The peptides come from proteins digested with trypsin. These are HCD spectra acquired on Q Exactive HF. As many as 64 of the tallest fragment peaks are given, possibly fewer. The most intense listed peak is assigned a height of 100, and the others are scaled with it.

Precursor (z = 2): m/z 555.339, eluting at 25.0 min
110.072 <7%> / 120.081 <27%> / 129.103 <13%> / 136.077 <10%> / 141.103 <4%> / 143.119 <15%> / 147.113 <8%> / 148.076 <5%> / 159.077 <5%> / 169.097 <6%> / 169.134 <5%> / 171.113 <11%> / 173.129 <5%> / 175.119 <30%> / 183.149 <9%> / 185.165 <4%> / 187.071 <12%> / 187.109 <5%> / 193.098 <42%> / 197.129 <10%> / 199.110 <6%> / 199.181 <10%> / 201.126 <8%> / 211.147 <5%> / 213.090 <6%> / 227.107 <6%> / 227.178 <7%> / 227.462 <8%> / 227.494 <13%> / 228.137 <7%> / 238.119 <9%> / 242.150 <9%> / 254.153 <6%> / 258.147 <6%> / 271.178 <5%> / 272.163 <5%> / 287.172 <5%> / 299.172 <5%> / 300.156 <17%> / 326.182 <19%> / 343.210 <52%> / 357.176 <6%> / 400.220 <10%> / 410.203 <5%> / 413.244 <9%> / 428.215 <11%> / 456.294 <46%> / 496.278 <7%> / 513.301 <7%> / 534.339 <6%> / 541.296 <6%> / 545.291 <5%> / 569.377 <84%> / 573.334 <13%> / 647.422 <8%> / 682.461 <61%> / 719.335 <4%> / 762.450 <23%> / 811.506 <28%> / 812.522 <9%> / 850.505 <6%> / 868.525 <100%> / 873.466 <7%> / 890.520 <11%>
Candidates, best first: {"AGLGEILLPAR": "99%"}
Elemental formula: C50H88N14O14; Calculated mass: 1108.6604 Da; Matched intensity: 62%; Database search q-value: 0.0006; Observed mass: 1108.663 Da; Stretches of unproven order: A1-L3, P9-A10
Annotation: 141.10 [int(PA-CO)]; 143.12 [int(GL-CO)]; 159.08 [int(GE-CO)]; 169.10 [int(PA)]; 171.11 [int(GL)]; 175.12 [y1+]; 183.15 [int(LP-CO)]; 187.07 [int(GE)]; 211.15 [int(LP)]; 242.15 [b3+]; 271.18 [a4+]; 299.17 [b4+]; 300.16 [int(LGE)]; 326.18 [y3-NH3+]; 343.21 [y3+]; 357.18 [int(GLGE)]; 400.22 [a5+]; 410.20 [b5-H2O+]; 428.22 [b5+]; 456.29 [y4+]; 513.30 [a6+]; 541.30 [b6+]; 569.38 [y5+]; 682.46 [y6+]; 811.51 [y7+]; 868.53 [y8+]